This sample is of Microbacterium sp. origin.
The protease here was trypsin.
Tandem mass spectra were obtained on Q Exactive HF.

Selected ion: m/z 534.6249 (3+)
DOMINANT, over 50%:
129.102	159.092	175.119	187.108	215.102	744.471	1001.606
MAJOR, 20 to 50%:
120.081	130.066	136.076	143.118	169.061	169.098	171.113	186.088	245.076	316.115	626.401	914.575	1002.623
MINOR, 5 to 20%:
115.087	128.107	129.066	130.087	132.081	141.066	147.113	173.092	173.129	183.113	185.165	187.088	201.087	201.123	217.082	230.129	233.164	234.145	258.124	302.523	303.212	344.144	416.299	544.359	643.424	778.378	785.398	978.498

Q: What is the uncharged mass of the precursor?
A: By the relation M = (m/z − 1.00728) × 3, M is 1600.853 Da.

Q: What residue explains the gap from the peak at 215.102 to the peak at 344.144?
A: The residue matching the gap of 129.042 is glutamate (E), residue mass 129.043.

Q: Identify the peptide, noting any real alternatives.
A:
- VDEAWSGITVQLKR (confident, 99%)

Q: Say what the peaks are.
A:
y1: 175.119
y2: 303.212
y3: 416.299
y4: 544.359
y5: 643.424
y6: 744.471
y8: 914.575
y9: 1001.606
b2: 215.102
b3: 344.144
y5-NH3: 626.401
a2: 187.108
internal GI-CO: 143.118
internal GI: 171.113
internal EA-CO: 173.092
internal TV-CO: 173.129
internal TV-H2O: 183.113
internal EA: 201.087
internal TV: 201.123
internal DE-CO: 217.082
internal AW-CO: 230.129
internal DE: 245.076
internal AW: 258.124
internal DEA: 316.115
Imm-W: 159.092